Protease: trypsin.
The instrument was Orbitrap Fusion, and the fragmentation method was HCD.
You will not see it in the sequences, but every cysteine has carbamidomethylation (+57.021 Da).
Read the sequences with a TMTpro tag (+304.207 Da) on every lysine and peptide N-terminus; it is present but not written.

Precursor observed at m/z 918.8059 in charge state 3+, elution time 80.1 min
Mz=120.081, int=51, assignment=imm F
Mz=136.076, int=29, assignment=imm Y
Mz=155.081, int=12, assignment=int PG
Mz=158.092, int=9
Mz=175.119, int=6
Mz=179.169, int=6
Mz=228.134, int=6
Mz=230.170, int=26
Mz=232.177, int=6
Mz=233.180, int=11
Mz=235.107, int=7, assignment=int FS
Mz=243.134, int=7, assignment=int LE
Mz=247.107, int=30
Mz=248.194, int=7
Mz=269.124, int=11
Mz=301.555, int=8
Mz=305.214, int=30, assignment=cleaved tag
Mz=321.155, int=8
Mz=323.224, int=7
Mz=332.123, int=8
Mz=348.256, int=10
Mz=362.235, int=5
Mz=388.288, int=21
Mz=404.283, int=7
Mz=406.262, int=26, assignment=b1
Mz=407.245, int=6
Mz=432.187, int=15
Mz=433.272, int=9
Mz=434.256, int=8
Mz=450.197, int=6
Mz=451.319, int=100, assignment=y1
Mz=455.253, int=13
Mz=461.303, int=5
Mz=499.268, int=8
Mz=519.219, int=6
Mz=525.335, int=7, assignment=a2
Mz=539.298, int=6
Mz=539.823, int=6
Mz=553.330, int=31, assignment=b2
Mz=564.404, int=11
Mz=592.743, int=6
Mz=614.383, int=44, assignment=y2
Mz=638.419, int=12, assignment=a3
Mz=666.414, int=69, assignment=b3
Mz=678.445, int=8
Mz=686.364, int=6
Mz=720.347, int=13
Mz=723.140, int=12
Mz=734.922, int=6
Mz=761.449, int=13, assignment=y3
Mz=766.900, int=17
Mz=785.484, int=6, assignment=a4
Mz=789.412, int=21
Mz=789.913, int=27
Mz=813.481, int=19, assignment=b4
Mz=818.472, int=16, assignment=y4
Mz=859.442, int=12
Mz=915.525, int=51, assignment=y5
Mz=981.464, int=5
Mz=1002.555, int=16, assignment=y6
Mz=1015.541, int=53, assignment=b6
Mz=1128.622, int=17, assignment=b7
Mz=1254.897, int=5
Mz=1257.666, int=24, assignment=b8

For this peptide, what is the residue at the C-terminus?
Lysine (K)

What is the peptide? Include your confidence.
1) TFIFSDLEYM[Oxidation]GQSPGFYK	0.99

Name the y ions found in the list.
y1, y2, y3, y4, y5 and y6.

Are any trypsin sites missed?
Missed cleavages: none.

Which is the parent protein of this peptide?
Tryptophan--tRNA ligase, cytoplasmic (Wars1, Q6P7B0), residues 236 to 253.